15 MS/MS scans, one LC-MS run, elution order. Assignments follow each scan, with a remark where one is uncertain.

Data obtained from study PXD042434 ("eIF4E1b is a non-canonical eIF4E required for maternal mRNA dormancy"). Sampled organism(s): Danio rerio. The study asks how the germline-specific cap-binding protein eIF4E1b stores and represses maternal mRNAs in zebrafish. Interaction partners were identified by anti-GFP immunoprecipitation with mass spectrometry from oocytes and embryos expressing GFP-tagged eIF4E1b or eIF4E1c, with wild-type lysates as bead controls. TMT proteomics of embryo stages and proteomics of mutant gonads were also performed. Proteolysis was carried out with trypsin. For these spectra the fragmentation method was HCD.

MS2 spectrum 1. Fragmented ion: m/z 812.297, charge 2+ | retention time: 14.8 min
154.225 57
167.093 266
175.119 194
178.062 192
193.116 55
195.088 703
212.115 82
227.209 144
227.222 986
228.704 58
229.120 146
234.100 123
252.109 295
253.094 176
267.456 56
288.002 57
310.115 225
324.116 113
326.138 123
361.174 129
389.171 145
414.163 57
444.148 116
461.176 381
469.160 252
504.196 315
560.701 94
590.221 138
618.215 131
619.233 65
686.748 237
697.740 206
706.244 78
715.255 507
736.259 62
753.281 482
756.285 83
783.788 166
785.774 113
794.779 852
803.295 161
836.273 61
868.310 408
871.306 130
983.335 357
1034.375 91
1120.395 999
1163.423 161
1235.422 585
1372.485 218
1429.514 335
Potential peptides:
  GHGHDHDDYEHC[+45.9877]R 90%
Fragment ions: [(1120.395, "y8"), (195.088, "b2"), (1235.422, "y9"), (715.255, "y11^2+"), (753.281, "y5"), (868.310, "y6"), (461.176, "y3"), (983.335, "y7"), (1429.514, "y11"), (504.196, "b5"), (252.109, "b3"), (167.093, "a2"), (686.748, "y10^2+"), (310.115, "GHD internal"), (1372.485, "y10"), (175.119, "y1"), (253.094, "HD internal"), (783.788, "y12^2+"), (1163.423, "b10"), (803.295, "precursor-H2O^2+"), (389.171, "b4"), (590.221, "y4"), (618.215, "y9^2+"), (871.306, "b8"), (361.174, "a4"), (234.100, "b3-H2O"), (444.148, "y3-NH3"), (324.116, "y2"), (560.701, "y8^2+"), (1034.375, "b9"), (756.285, "b7"), (706.244, "y11-H2O^2+"), (736.259, "y5-NH3")]

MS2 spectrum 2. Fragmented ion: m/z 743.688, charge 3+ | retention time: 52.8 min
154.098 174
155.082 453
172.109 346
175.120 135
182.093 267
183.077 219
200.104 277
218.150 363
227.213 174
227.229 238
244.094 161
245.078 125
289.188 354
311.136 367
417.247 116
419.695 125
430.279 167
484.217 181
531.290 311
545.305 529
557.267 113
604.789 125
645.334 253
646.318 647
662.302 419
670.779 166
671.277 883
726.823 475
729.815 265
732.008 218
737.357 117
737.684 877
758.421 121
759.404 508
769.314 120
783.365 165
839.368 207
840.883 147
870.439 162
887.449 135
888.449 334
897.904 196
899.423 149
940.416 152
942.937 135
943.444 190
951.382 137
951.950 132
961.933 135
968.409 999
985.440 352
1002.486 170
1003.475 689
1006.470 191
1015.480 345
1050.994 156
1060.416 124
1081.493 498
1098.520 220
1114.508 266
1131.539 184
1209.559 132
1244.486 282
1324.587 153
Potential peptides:
  QAQQERDELQDEIN(deam)NQAAK 95%
PTMs: deamidation on N14; Organism: Danio rerio
Fragment ions: [(968.409, "b8-NH3"), (737.684, "precursor-H2O^3+"), (1003.475, "y9"), (646.318, "y6"), (759.404, "y7"), (1081.493, "b9-NH3"), (726.823, "b12-H2O^2+"), (662.302, "b11-H2O^2+"), (311.136, "b3-NH3"), (218.150, "y2"), (289.188, "y3"), (985.440, "b8"), (172.109, "a2"), (1015.480, "y17^2+"), (888.449, "y8"), (531.290, "y5"), (200.104, "b2"), (182.093, "b2-H2O"), (1114.508, "y10-NH3"), (1098.520, "b9"), (183.077, "b2-NH3"), (839.368, "b7-NH3"), (897.904, "b15-H2O^2+"), (943.444, "y16-NH3^2+ M+1"), (1131.539, "y10"), (484.217, "b8-H2O^2+"), (783.365, "b13-H2O^2+"), (870.439, "y8-H2O"), (244.094, "QD internal"), (1050.994, "y18^2+"), (1324.587, "b11-NH3"), (840.883, "b14-H2O^2+"), (942.937, "y16-NH3^2+"), (961.933, "b16-H2O^2+"), (1209.559, "b10-NH3"), (604.789, "b10-H2O^2+"), (245.078, "DE internal"), (419.695, "b7-H2O^2+"), (417.247, "y4"), (557.267, "y10-H2O^2+")]

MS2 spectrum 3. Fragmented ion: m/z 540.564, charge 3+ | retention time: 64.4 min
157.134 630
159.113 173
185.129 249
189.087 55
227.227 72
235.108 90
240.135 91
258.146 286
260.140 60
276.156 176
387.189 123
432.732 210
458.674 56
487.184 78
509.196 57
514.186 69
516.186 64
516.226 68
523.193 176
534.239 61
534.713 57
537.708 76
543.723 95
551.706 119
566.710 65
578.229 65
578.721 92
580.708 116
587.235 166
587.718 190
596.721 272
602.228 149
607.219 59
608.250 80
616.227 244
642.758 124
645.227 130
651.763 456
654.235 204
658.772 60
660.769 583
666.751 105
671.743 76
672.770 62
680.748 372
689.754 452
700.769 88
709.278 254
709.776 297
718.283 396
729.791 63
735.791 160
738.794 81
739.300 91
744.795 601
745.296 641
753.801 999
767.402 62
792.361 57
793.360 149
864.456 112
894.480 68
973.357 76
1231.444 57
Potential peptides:
  LADFSSNLAEEEEK with a calcium ion in place of two protons (+37.947 Da); the site is not settled 45%
  IADFSSNLAEEEEK, carrying a calcium ion in place of two protons (+37.947 Da) at an undetermined site 45%
These differ only by I and L, which have the same mass.
Fragment ions (top candidate): [(753.801, "y13^2+"), (745.296, "y13-H2O^2+ M+1"), (157.134, "a2"), (744.795, "y13-H2O^2+"), (660.769, "y11^2+"), (651.763, "y11-H2O^2+"), (718.283, "y12^2+"), (709.776, "y12-NH3^2+"), (258.146, "y2-H2O"), (709.278, "y12-H2O^2+"), (185.129, "b2"), (276.156, "y2"), (587.235, "y10^2+"), (387.189, "y3-H2O"), (543.723, "y9^2+"), (578.721, "y10-NH3^2+"), (235.108, "FS internal"), (578.229, "y10-H2O^2+"), (534.239, "y4"), (534.713, "y9-H2O^2+")]

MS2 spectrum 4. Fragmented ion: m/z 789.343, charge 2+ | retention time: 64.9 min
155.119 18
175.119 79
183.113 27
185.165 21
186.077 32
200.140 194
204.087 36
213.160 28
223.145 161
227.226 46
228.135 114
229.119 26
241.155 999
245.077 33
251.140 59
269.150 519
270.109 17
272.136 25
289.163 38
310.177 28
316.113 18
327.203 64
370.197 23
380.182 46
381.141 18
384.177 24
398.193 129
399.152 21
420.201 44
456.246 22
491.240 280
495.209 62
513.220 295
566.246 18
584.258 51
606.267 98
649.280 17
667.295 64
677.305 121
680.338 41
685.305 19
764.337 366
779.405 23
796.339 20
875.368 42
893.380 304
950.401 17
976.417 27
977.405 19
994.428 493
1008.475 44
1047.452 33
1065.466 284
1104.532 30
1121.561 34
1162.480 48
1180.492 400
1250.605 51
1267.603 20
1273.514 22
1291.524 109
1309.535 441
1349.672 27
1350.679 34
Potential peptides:
  (+26)-ELEDATESADAMNR 80%
Fragment ions: [(241.155, "a2"), (269.150, "b2"), (994.428, "y9"), (1309.535, "y12"), (1180.492, "y11"), (764.337, "y7"), (893.380, "y8"), (513.220, "b4"), (1065.466, "y10"), (491.240, "y4"), (398.193, "b3"), (677.305, "y6"), (1291.524, "y12-H2O"), (606.267, "y5"), (175.119, "y1"), (667.295, "b6-H2O"), (495.209, "b4-H2O"), (251.140, "b2-H2O"), (584.258, "b5"), (1162.480, "y11-H2O"), (380.182, "b3-H2O"), (420.201, "y3"), (875.368, "y8-H2O"), (289.163, "y2"), (1047.452, "y10-H2O"), (245.077, "ED internal"), (976.417, "y9-H2O"), (272.136, "y2-NH3"), (370.197, "a3"), (796.339, "b7-H2O"), (977.405, "y9-NH3"), (685.305, "b6"), (316.113, "EDA internal"), (566.246, "b5-H2O")]

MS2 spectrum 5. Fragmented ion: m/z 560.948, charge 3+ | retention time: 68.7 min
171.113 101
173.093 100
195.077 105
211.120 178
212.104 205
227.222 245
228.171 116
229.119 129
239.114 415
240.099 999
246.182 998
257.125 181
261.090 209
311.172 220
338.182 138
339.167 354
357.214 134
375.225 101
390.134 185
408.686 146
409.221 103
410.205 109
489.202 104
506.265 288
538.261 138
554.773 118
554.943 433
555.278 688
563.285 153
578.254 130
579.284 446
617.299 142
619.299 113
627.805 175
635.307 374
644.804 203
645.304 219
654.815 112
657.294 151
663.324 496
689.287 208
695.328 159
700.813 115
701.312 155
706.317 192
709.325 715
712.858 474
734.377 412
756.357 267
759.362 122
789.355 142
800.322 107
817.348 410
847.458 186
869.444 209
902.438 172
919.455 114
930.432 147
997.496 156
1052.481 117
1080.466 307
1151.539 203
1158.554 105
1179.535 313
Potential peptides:
  QQVAEQQLVEMEVK, carrying a sodium ion in place of a proton (+21.982 Da) at an undetermined site 90%
Organism: Danio rerio
Fragment ions: [(240.099, "b2-NH3"), (246.182, "y2"), (555.278, "precursor-NH3^3+"), (663.324, "y11^2+"), (712.858, "y12^2+"), (554.943, "precursor-H2O^3+"), (239.114, "b2-H2O"), (339.167, "b3-NH3"), (506.265, "y4"), (756.357, "y6"), (869.444, "y7"), (261.090, "ME internal"), (257.125, "b2"), (627.805, "y10^2+"), (997.496, "y8"), (563.285, "y9^2+"), (657.294, "y5"), (338.182, "b3-H2O"), (538.261, "b5-H2O"), (357.214, "y3-H2O"), (229.119, "EV internal"), (554.773, "y9-NH3^2+"), (228.171, "y2-H2O"), (619.299, "y10-NH3^2+"), (654.815, "y11-NH3^2+"), (410.205, "b4-NH3"), (409.221, "b4-H2O"), (171.113, "VA internal"), (375.225, "y3")]

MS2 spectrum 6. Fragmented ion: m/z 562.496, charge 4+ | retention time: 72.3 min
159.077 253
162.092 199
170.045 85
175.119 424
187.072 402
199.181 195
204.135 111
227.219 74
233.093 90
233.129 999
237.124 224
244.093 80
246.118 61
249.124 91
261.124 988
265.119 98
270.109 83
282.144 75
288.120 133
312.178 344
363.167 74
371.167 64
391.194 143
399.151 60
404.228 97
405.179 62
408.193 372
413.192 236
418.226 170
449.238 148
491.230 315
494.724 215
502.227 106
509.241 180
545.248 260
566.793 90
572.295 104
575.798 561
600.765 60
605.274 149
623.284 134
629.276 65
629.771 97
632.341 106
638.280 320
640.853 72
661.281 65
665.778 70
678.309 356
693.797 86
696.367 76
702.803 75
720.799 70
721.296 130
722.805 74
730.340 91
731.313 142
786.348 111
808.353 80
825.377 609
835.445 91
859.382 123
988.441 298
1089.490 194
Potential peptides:
  (+26)-AYFTNYGEGETYFDNHHR 90%
PTMs: an acetaldehyde adduct on the N-terminus; Organism: Danio rerio
Fragment ions: [(233.129, "a2"), (261.124, "b2"), (825.377, "y6"), (175.119, "y1"), (187.072, "GE internal"), (408.193, "b3"), (678.309, "y5"), (312.178, "y2"), (638.280, "y10^2+"), (491.230, "b4-H2O"), (988.441, "y7"), (545.248, "y8^2+"), (159.077, "GE-CO internal"), (413.192, "y6^2+"), (237.124, "TY-CO internal"), (494.724, "y7^2+"), (1089.490, "y8"), (509.241, "b4"), (605.274, "b5-H2O"), (449.238, "y3"), (731.313, "y12^2+"), (623.284, "b5"), (288.120, "GET internal"), (786.348, "b6"), (265.119, "TY internal"), (629.771, "y10-NH3^2+"), (249.124, "FT internal"), (693.797, "y11-H2O^2+"), (270.109, "GET-H2O internal"), (244.093, "GEG internal"), (808.353, "y6-NH3"), (282.144, "y4^2+"), (702.803, "y11^2+"), (722.805, "y12-NH3^2+"), (363.167, "FTN internal"), (661.281, "y5-NH3"), (629.276, "y10-H2O^2+"), (600.765, "y9-H2O^2+")]

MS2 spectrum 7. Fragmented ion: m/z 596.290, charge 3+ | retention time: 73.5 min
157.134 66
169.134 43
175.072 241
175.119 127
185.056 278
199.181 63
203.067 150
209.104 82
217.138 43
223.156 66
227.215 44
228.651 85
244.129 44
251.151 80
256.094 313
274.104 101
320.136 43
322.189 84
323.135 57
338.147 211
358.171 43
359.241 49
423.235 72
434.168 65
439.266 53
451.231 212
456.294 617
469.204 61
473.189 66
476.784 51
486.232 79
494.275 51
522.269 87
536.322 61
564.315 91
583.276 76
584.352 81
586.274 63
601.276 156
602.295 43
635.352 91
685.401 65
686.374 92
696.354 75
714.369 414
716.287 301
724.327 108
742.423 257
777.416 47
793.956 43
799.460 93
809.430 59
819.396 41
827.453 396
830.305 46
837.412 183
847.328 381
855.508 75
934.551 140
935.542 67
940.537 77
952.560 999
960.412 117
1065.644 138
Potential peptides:
  KLEDDILIMDDQNN(-nh3)K 40%
  KLEDDILIMDDQN(-nh3)NK 25%
  KLEDDILIMDDQ(-nh3)NNK 10%
The doubt is over which residue is modified.
Fragment ions (top candidate): [(714.369, "b6"), (827.453, "b7"), (847.328, "y7"), (716.287, "y6"), (960.412, "y8"), (799.460, "a7"), (686.374, "a6"), (486.232, "y4"), (940.537, "b8"), (583.276, "b5-H2O"), (696.354, "b6-H2O"), (473.189, "LEDD internal"), (469.204, "y4-NH3"), (830.305, "y7-NH3"), (244.129, "y2"), (358.171, "y3")]

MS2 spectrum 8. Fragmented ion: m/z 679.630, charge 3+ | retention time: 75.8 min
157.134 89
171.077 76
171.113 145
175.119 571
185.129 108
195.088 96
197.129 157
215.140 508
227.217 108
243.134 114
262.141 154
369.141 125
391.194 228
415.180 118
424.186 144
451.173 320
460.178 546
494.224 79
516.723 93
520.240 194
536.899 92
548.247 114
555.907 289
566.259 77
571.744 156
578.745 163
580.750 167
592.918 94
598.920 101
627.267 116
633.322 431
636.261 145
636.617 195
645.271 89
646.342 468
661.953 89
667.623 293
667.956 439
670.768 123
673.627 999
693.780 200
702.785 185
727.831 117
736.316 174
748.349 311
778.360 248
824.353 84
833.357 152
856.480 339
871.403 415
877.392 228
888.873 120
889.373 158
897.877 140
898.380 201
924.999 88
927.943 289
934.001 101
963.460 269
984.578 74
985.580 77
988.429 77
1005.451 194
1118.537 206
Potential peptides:
  ELEGHISDLQEDLESER and a calcium ion in place of two protons (+37.947 Da), position not fixed by the fragments 90%
Organism: Danio rerio
Fragment ions: [(673.627, "precursor-H2O^3+"), (175.119, "y1"), (460.178, "b8^2+"), (215.140, "a2"), (633.322, "y5"), (451.173, "b8-H2O^2+"), (748.349, "y6"), (555.907, "y14^3+"), (877.392, "y7"), (391.194, "y3"), (1118.537, "y9"), (898.380, "y15^2+ M+1"), (693.780, "b12-H2O^2+"), (636.617, "y16^3+"), (520.240, "y4"), (1005.451, "y8"), (702.785, "b12^2+"), (736.316, "y12^2+"), (580.750, "b10^2+"), (889.373, "y15-NH3^2+"), (571.744, "b10-H2O^2+"), (833.357, "y14^2+"), (636.261, "y10^2+"), (897.877, "y15^2+"), (670.768, "y11-H2O^2+"), (888.873, "y15-H2O^2+"), (243.134, "b2"), (548.247, "b5-H2O"), (598.920, "y15^3+"), (195.088, "GH internal"), (516.723, "b9^2+"), (645.271, "b11^2+"), (824.353, "y14-H2O^2+"), (494.224, "y8-H2O^2+"), (988.429, "y8-NH3"), (566.259, "b5")]

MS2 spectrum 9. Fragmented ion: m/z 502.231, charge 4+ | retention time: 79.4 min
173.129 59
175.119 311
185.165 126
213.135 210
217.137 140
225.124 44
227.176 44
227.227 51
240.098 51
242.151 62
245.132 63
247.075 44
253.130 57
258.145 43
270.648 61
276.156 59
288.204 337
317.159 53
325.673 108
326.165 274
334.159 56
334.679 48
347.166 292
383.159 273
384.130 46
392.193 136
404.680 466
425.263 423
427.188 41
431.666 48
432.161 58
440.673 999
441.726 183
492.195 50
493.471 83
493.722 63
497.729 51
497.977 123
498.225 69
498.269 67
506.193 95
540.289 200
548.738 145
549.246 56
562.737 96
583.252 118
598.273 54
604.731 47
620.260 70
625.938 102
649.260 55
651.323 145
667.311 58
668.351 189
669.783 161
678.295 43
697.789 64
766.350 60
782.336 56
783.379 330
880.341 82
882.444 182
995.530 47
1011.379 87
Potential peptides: none found

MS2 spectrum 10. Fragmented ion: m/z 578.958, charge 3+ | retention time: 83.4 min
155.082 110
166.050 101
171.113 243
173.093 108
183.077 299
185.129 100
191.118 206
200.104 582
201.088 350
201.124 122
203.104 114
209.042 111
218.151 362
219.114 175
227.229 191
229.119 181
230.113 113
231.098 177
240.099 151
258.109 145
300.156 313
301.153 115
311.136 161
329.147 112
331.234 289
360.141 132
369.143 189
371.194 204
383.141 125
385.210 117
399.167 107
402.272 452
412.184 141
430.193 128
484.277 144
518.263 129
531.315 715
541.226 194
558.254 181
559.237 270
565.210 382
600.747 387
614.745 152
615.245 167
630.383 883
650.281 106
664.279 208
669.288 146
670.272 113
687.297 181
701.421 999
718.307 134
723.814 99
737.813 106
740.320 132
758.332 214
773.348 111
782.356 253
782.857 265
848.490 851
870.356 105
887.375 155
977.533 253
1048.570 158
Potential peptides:
  AQTQ(deam)EQAEFAVEALAK 95%
PTMs: deamidation on Q4
Fragment ions: [(701.421, "y7"), (630.383, "y6"), (848.490, "y8"), (531.315, "y5"), (200.104, "b2"), (402.272, "y4"), (218.151, "y2"), (201.088, "AE internal"), (300.156, "AVE internal"), (183.077, "b2-NH3"), (331.234, "y3"), (559.237, "b5"), (977.533, "y9"), (171.113, "AV internal"), (758.332, "b7"), (191.118, "FA-CO internal"), (371.194, "AVEA internal"), (541.226, "b5-H2O"), (687.297, "b6"), (229.119, "VE internal"), (231.098, "TQ(deam) internal"), (219.114, "FA internal"), (311.136, "EQA-H2O internal"), (1048.570, "y10"), (887.375, "b8"), (240.099, "EQ-H2O internal"), (669.288, "b6-H2O"), (258.109, "EQ internal"), (412.184, "b4-H2O"), (360.141, "TQ(deam)E internal"), (740.320, "b7-H2O"), (430.193, "b4"), (201.124, "y2-NH3"), (385.210, "EALA internal"), (301.153, "b3"), (203.104, "TQ(deam)-CO internal"), (230.113, "QT internal"), (670.272, "b6-NH3"), (329.147, "EQA internal"), (173.093, "AE-CO internal"), (870.356, "b8-NH3"), (185.129, "AL internal")]

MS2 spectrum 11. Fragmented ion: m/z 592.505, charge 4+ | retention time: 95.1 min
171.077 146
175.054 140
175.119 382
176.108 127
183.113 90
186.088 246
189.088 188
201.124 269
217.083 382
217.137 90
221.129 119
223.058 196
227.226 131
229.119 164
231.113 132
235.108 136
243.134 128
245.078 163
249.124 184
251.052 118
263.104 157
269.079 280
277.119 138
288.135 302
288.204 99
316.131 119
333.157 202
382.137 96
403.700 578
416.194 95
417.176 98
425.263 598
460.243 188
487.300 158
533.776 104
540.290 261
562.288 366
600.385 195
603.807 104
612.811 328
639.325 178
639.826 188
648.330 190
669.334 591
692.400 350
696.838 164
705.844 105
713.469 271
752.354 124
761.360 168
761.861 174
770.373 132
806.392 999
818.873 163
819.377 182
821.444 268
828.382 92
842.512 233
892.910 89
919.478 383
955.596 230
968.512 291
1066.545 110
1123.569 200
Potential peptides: no confident match

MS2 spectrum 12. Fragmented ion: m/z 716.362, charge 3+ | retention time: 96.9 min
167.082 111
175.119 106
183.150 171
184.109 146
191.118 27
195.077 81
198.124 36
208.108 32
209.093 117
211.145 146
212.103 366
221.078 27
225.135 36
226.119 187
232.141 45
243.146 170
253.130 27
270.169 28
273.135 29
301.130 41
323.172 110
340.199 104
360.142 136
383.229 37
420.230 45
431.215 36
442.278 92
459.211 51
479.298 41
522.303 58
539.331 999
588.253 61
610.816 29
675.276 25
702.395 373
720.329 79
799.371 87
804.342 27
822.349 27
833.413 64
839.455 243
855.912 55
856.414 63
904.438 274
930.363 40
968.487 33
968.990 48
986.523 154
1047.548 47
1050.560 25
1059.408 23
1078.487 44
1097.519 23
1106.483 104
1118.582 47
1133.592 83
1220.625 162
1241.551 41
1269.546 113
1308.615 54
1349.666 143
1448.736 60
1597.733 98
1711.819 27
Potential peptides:
  PNKPLC[+45.9877]VESFFHYPPLGR 90%
Organism: Danio rerio
Fragment ions: [(539.331, "y5"), (702.395, "y6"), (212.103, "b2"), (904.438, "y15^2+"), (839.455, "y7"), (183.150, "PL-CO internal"), (243.146, "NK internal"), (1220.625, "y10"), (986.523, "y8"), (184.109, "a2"), (211.145, "PL internal"), (1349.666, "y11"), (360.142, "PLC[+45.9877] internal"), (323.172, "b3-NH3"), (175.119, "y1"), (340.199, "b3"), (1597.733, "y13"), (442.278, "y4"), (799.371, "y13^2+"), (1133.592, "y9"), (195.077, "b2-NH3"), (856.414, "y14^2+ M+1"), (588.253, "PLC[+45.9877]VE internal"), (1448.736, "y12"), (522.303, "y5-NH3"), (855.912, "y14^2+"), (1308.615, "b11"), (459.211, "PLC[+45.9877]V internal"), (968.990, "y16^2+ M+1"), (420.230, "y7^2+"), (232.141, "y2"), (301.130, "HY internal"), (968.487, "y16^2+"), (273.135, "HY-CO internal"), (610.816, "y10^2+"), (270.169, "y5^2+")]

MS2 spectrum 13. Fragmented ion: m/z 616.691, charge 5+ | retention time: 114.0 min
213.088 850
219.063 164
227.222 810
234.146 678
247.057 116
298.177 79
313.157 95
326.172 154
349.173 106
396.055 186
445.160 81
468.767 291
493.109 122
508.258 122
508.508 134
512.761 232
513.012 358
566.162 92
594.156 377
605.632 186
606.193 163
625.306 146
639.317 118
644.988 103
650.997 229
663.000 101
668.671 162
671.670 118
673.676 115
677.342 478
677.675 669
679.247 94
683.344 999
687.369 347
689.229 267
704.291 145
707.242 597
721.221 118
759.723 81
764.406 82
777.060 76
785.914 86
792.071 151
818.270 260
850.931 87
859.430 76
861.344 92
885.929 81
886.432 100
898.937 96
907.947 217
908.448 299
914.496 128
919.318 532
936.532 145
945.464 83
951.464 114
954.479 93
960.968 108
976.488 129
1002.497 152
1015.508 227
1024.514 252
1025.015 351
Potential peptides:
  TPPC(mmts)C(mmts)LPDIPGVTRPSLQIIEQEEDSK with a sodium ion in place of a proton (+21.982 Da) (unlocalised) 40%
Fragment ions: [(683.344, "y18^3+"), (234.146, "y2"), (707.242, "b6"), (919.318, "b8"), (677.342, "y11^2+"), (594.156, "b5"), (1025.015, "y18^2+ M+1"), (689.229, "b6-H2O"), (1024.514, "y18^2+"), (650.997, "y17^3+"), (1015.508, "y18-H2O^2+"), (396.055, "PC[+45.9877]C[+45.9877] internal"), (606.193, "PPC[+45.9877]C[+45.9877]L internal"), (326.172, "LPD internal"), (493.109, "PPC[+45.9877]C[+45.9877] internal"), (721.221, "PC[+45.9877]C[+45.9877]LPD internal"), (349.173, "y3"), (679.247, "a6"), (566.162, "a5"), (445.160, "b4"), (298.177, "PSL internal")]

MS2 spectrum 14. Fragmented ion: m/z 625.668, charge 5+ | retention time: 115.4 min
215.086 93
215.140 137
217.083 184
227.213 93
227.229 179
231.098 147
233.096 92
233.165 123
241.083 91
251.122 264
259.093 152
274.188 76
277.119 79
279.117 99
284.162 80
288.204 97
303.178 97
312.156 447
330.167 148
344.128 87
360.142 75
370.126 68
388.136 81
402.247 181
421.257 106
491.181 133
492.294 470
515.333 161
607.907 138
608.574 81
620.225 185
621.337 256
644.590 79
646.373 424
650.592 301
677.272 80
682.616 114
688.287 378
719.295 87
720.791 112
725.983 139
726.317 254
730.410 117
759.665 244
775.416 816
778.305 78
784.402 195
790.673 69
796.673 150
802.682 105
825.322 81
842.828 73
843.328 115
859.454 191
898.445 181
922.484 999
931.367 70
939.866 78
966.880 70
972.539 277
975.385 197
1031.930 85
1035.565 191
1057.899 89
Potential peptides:
  MTEEEVETLLAGHEDANGC(mmts)INYEAFVR with a calcium ion in place of two protons (+37.947 Da); the site is not settled 40%
Fragment ions: [(492.294, "y4"), (312.156, "VET-H2O internal"), (688.287, "y18^3+"), (650.592, "y17^3+"), (621.337, "y5"), (726.317, "y19^3+ M+1"), (759.665, "y20^3+"), (975.385, "y17^2+"), (784.402, "y6"), (620.225, "b5"), (898.445, "y7"), (330.167, "VET internal"), (725.983, "y19^3+"), (607.907, "y15^3+"), (491.181, "b4"), (843.328, "y14^2+ M+1"), (421.257, "y3"), (802.682, "y21^3+"), (215.086, "b2-H2O"), (233.096, "b2"), (719.295, "b6"), (344.128, "b3-H2O"), (1031.930, "y18^2+"), (388.136, "EEE internal"), (778.305, "y13^2+"), (939.866, "y16^2+"), (274.188, "y2"), (360.142, "TEE internal"), (842.828, "y14^2+"), (931.367, "b8-H2O"), (966.880, "y17-NH3^2+"), (370.126, "EEE-H2O internal")]

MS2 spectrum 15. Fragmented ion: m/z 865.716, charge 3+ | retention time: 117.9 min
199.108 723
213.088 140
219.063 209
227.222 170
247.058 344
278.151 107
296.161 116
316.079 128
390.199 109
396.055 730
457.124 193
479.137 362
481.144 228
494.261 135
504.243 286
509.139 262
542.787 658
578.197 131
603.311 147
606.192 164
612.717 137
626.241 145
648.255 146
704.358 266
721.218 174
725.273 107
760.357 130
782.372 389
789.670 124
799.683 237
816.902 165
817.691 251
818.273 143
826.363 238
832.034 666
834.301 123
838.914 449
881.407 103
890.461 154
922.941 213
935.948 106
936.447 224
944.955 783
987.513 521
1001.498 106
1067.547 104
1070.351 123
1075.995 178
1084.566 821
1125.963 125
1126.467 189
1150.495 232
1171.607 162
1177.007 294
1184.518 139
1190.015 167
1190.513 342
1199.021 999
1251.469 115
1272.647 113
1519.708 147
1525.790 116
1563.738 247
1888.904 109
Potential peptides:
  TPPC(mmts)C(mmts)LPDIPGVTSPPSVTVNNEK with a calcium ion in place of two protons (+37.947 Da); the site is not settled 40%
Fragment ions: [(1199.021, "y22^2+"), (1084.566, "y10"), (944.955, "y18^2+"), (396.055, "PC[+45.9877]C[+45.9877] internal"), (199.108, "b2"), (832.034, "y23^3+"), (542.787, "y10^2+"), (987.513, "y9"), (247.058, "PC[+45.9877] internal"), (1190.513, "y22-NH3^2+"), (504.243, "y4"), (704.358, "y6"), (509.139, "PC[+45.9877]C[+45.9877]L internal"), (799.683, "y22^3+"), (1150.495, "y21^2+"), (936.447, "y18-NH3^2+"), (219.063, "PC[+45.9877]-CO internal"), (1075.995, "y20^2+"), (1190.015, "y22-H2O^2+"), (606.192, "PPC[+45.9877]C[+45.9877]L internal"), (1171.607, "y11"), (890.461, "y8"), (603.311, "y5"), (494.261, "y9^2+"), (1070.351, "b9"), (296.161, "b3"), (1525.790, "y15"), (1272.647, "y12"), (390.199, "y3"), (1888.904, "y18"), (278.151, "b3-H2O"), (935.948, "y18-H2O^2+"), (1001.498, "y19^2+"), (1067.547, "y10-NH3")]